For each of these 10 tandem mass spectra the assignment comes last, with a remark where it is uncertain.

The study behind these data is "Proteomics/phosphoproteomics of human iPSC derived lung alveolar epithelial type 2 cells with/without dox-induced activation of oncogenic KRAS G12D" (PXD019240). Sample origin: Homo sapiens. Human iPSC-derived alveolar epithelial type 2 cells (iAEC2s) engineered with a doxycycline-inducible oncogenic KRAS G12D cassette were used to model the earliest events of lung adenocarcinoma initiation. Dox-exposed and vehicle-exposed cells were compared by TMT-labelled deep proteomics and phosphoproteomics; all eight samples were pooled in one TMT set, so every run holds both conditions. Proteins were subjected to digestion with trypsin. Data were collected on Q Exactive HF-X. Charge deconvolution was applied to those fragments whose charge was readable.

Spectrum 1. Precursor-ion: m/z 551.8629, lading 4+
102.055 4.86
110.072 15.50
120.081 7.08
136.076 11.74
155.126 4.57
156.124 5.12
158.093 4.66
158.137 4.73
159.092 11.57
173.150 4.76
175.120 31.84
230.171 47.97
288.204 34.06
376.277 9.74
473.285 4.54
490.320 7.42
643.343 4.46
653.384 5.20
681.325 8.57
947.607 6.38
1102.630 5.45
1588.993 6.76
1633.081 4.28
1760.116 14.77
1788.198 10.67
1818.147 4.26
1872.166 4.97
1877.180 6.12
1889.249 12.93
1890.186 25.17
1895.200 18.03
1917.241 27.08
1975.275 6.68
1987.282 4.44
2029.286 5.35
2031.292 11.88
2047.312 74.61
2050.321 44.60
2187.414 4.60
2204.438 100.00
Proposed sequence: [TMT6plex]-K[TMT6plex]K[TMT6plex]IFK[TMT6plex]PEELR
Probability: 90%
Elemental formula: C92[13C]16H182N20[15N]4O23; Precursor mass error: -0.1 ppm; Share of listed intensity explained: 46%; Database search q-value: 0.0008
What each peak is: 175.120 -> y1 | 288.204 -> y2 | 643.343 -> y5 | 1788.198 -> b7 | 1917.241 -> b8 | 158.093 -> y1-NH3 | 1889.249 -> a8 | 2204.438 -> precursor | 102.055 -> Imm-E | 120.081 -> Imm-F | 230.171 -> cleaved tag

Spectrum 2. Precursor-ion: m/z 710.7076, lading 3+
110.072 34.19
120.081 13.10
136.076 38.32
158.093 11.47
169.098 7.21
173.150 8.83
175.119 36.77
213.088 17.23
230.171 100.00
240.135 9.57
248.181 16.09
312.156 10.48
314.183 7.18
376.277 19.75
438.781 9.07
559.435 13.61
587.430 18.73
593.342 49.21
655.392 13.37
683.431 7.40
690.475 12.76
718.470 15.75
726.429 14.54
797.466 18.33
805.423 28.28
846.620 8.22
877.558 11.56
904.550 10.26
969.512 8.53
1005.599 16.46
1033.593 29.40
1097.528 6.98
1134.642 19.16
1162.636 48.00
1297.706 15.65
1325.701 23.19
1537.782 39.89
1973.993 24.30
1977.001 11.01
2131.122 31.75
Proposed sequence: [TMT6plex]-K[TMT6plex]MWEEYPDVYGVR
Probability: 99%
Elemental formula: C93[13C]8H150N20[15N]2O26S; Precursor mass error: -0.5 ppm; Share of listed intensity explained: 68%; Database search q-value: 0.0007
What each peak is: 175.119 -> y1 | 593.342 -> y5 | 805.423 -> y7 | 1097.528 -> y9 | 587.430 -> b1 | 718.470 -> b2 | 904.550 -> b3 | 1033.593 -> b4 | 1162.636 -> b5 | 1325.701 -> b6 | 1537.782 -> b8 | 158.093 -> y1-NH3 | 314.183 -> y3-NH3 | 559.435 -> a1 | 690.475 -> a2 | 1005.599 -> a4 | 1134.642 -> a5 | 1297.706 -> a6 | 213.088 -> internal-PD | 312.156 -> internal-PDV | 136.076 -> Imm-Y | 230.171 -> cleaved tag

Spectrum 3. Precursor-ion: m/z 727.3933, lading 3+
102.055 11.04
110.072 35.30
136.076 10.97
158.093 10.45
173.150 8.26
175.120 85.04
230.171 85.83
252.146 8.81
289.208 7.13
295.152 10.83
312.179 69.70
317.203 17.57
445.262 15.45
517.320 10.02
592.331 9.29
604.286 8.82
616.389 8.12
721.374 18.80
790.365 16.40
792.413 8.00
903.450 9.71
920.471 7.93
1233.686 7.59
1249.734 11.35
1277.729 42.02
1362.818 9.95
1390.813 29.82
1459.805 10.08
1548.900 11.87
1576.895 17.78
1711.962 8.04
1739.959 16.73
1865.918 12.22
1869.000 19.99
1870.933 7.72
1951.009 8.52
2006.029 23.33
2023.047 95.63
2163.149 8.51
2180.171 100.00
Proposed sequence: [TMT6plex]-SQFEAQK[TMT6plex]IWYEHR
Probability: 99%
Elemental formula: C95[13C]8H152N24[15N]2O26; Precursor mass error: +0.0 ppm; Share of listed intensity explained: 78%; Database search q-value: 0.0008
What each peak is: 175.120 -> y1 | 312.179 -> y2 | 604.286 -> y4 | 790.365 -> y5 | 903.450 -> y6 | 1459.805 -> y9 | 317.203 -> b1 | 445.262 -> b2 | 592.331 -> b3 | 721.374 -> b4 | 792.413 -> b5 | 920.471 -> b6 | 1277.729 -> b7 | 1390.813 -> b8 | 1576.895 -> b9 | 1739.959 -> b10 | 1869.000 -> b11 | 158.093 -> y1-NH3 | 295.152 -> y2-NH3 | 289.208 -> a1 | 1249.734 -> a7 | 1362.818 -> a8 | 1548.900 -> a9 | 1711.962 -> a10 | 2180.171 -> precursor | 102.055 -> Imm-E | 110.072 -> Imm-H | 136.076 -> Imm-Y | 230.171 -> cleaved tag

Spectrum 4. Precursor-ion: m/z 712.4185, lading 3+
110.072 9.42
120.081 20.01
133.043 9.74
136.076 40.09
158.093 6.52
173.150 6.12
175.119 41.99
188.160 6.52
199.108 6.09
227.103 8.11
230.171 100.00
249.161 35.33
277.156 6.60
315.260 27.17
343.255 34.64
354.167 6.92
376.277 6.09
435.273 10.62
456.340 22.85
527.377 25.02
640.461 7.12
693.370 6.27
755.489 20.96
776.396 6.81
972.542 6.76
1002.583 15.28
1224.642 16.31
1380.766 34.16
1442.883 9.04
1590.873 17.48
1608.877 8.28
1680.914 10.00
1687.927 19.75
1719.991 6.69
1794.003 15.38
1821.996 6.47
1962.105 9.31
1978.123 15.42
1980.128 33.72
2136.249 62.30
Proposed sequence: [TMT6plex]-ILALDC[Carbamidomethyl]GLK[TMT6plex]YNQIR
Probability: 99%
Elemental formula: C90[13C]8H165N23[15N]2O25S; Precursor mass error: -0.1 ppm; Share of listed intensity explained: 56%; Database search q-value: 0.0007
What each peak is: 175.119 -> y1 | 693.370 -> y5 | 1380.766 -> y9 | 1608.877 -> y11 | 343.255 -> b1 | 456.340 -> b2 | 527.377 -> b3 | 640.461 -> b4 | 755.489 -> b5 | 972.542 -> b7 | 1442.883 -> b9 | 1719.991 -> b11 | 158.093 -> y1-NH3 | 1590.873 -> y11-H2O | 315.260 -> a1 | 133.043 -> Imm-C(cam) | 136.076 -> Imm-Y | 230.171 -> cleaved tag

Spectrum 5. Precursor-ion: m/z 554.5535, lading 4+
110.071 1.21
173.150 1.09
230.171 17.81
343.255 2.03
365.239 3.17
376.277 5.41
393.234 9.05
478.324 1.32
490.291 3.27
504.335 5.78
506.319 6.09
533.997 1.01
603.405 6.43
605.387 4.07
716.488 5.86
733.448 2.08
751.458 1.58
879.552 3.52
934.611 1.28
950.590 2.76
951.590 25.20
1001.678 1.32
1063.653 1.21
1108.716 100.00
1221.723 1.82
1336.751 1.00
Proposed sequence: [TMT6plex]-LM[Oxidation]IEM[Oxidation]DGTENK[TMT6plex]SK[TMT6plex]
Probability: 90%
Elemental formula: C85[13C]12H166N19[15N]3O31S2; Precursor mass error: +0.2 ppm; Share of listed intensity explained: 16%; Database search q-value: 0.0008
What each peak is: 376.277 -> y1 | 934.611 -> y4 | 1063.653 -> y5 | 1221.723 -> y7 | 1336.751 -> y8 | 343.255 -> b1 | 490.291 -> b2 | 230.171 -> cleaved tag

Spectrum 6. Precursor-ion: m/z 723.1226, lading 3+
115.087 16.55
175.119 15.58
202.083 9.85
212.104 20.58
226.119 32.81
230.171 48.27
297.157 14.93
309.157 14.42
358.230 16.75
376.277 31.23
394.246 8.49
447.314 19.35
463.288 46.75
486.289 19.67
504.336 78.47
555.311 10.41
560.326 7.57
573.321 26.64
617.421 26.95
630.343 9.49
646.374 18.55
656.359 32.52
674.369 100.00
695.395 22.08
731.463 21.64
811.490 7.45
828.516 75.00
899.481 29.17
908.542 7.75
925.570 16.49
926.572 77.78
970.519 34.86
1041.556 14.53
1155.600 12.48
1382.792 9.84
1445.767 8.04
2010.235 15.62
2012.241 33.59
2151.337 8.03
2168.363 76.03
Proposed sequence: [TMT6plex]-LLK[TMT6plex]ESGAK[TMT6plex]EVHIR
Probability: 60%
What each peak is: 175.119 -> y1 | 230.171 -> cleaved tag

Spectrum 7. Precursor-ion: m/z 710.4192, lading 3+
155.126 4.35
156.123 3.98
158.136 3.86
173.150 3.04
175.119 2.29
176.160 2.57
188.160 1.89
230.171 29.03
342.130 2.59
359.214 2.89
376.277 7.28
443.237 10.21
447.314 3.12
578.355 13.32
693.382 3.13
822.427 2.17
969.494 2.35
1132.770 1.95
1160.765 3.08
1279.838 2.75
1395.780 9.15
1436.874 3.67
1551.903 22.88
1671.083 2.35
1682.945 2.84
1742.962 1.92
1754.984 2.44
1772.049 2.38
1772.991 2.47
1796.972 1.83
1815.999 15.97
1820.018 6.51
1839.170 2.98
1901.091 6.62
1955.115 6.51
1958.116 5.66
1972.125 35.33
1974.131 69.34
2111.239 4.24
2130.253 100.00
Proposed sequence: [TMT6plex]-EK[TMT6plex]SK[TMT6plex]FEDMAK[TMT6plex]
Probability: 99%
Elemental formula: C84[13C]16H165N17[15N]4O26S; Precursor mass error: -0.7 ppm; Share of listed intensity explained: 26%; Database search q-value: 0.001
What each peak is: 376.277 -> y1 | 447.314 -> y2 | 578.355 -> y3 | 693.382 -> y4 | 822.427 -> y5 | 969.494 -> y6 | 359.214 -> b1 | 1160.765 -> b4 | 1436.874 -> b6 | 1551.903 -> b7 | 1682.945 -> b8 | 1395.780 -> y8-H2O | 1132.770 -> a4 | 230.171 -> cleaved tag

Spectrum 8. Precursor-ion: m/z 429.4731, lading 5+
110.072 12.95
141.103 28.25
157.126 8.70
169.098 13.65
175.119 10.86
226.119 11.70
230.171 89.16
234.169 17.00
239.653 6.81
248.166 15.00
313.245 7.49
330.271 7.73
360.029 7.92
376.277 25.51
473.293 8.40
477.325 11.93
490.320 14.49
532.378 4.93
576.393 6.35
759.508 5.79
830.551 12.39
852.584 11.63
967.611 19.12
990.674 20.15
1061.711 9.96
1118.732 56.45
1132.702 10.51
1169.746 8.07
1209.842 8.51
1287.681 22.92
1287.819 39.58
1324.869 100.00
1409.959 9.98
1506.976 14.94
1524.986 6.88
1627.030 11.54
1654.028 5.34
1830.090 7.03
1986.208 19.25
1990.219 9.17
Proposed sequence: [TMT6plex]-SK[TMT6plex]VGWLIQLFHK[TMT6plex]
Probability: 60%
What each peak is: 376.277 -> y1 | 830.551 -> b4 | 110.072 -> Imm-H | 230.171 -> cleaved tag

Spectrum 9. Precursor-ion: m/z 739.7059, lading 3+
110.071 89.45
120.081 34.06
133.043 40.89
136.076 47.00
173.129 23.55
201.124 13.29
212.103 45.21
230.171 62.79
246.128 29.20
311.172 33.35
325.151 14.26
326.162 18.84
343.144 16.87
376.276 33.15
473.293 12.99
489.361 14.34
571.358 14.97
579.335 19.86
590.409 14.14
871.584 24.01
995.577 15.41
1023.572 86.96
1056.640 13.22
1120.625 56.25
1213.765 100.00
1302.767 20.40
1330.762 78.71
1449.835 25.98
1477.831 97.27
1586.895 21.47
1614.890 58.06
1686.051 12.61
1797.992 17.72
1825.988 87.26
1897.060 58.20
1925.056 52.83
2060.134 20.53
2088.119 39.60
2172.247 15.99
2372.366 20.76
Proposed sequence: [TMT6plex]-YSVLNNDDYFADVSPLR
Probability: 60%
What each peak is: 571.358 -> y5 | 579.335 -> b3 | 120.081 -> Imm-F | 136.076 -> Imm-Y | 230.171 -> cleaved tag

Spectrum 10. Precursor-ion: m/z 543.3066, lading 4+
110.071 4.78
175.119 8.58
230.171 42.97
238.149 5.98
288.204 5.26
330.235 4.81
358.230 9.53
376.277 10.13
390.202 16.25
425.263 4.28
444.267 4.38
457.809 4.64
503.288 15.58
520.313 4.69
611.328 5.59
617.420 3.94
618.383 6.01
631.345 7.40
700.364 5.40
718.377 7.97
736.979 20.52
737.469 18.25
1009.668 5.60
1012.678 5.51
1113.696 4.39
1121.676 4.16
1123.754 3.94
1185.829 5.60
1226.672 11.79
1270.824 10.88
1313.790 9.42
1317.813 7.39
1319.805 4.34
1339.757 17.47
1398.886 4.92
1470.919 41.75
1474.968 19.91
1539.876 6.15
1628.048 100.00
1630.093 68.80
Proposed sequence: [TMT6plex]-C[Carbamidomethyl]IQSILK[TMT6plex]EEGEHIR
Probability: 99%
Elemental formula: C88[13C]8H162N24[15N]2O28S; Precursor mass error: -0.4 ppm; Share of listed intensity explained: 29%; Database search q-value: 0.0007
What each peak is: 175.119 -> y1 | 288.204 -> y2 | 425.263 -> y3 | 611.328 -> y5 | 1226.672 -> y8 | 1339.757 -> y9 | 1539.876 -> y11 | 390.202 -> b1 | 503.288 -> b2 | 631.345 -> b3 | 718.377 -> b4 | 700.364 -> b4-H2O | 110.071 -> Imm-H | 230.171 -> cleaved tag